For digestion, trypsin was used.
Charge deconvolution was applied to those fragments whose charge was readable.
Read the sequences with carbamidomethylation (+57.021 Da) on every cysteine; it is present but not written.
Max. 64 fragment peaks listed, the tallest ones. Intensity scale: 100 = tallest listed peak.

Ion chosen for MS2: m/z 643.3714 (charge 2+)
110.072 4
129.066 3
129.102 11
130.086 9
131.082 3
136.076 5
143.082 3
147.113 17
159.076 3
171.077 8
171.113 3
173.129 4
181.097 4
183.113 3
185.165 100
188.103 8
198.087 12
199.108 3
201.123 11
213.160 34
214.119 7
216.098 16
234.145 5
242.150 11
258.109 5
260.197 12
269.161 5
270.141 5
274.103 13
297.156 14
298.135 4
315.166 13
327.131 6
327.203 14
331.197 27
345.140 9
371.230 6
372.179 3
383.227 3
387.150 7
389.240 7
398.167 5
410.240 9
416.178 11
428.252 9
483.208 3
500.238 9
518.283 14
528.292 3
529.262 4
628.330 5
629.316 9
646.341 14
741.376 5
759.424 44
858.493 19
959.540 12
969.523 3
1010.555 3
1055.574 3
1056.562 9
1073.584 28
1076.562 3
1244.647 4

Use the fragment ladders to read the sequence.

The neutral mass of the precursor (m/z 643.3714, 2+) is 1284.728 Da.

Reading the y ions from the C-terminus, with water plus a proton (19.018) as the start:
y1 147.113: +128.095 = K
y2 260.197: +113.084 = L/I
y3 389.240: +129.043 = E
y4 518.283: +129.043 = E
y5 646.341: +128.058 = Q
y6 759.424: +113.083 = L/I
y7 858.493: +99.069 = V
y8 959.540: +101.047 = T
y9 1073.584: +114.044 = N
MH+ - last y ion: 212.15 = a gap consistent with L/I + V

The b-ion series, read from the N-terminus, with a start of 1.007 (one proton):
b2 213.160: +212.153 = a gap consistent with L/I + V
b3 327.203: +114.043 = N
b4 428.252: +101.049 = T

The steps fix (212.153 Da)NTVLQEELK, where a mass stands for residues that they leave open. L is written for L/I.

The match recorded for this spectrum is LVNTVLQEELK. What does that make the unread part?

LV weighs 212.152, for the gap of 212.153.
Total: 1284.729 Da calculated, 1284.728 Da from the precursor.

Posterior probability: 0.99
Annotated peaks:
185.165 → a2
759.424 → y6
213.160 → b2
1073.584 → y9
858.493 → y7
147.113 → y1
216.098 → NT internal
518.283 → y4
297.156 → VNT-H2O internal
327.203 → b3
646.341 → y5
315.166 → VNT internal
260.197 → y2
198.087 → NT-H2O internal
959.540 → y8
201.123 → TV internal
242.150 → LQ internal
129.102 → y1-H2O
410.240 → b4-H2O
500.238 → LQEE internal
629.316 → y5-NH3
1056.562 → y9-NH3
428.252 → b4
130.086 → y1-NH3
188.103 → NT-CO internal
387.150 → QEE internal
214.119 → VN internal
389.240 → y3
371.230 → y3-H2O
258.109 → QE internal
628.330 → y5-H2O
173.129 → TV-CO internal
1055.574 → y9-H2O
372.179 → EEL internal
183.113 → TV-H2O internal
528.292 → y9-H2O++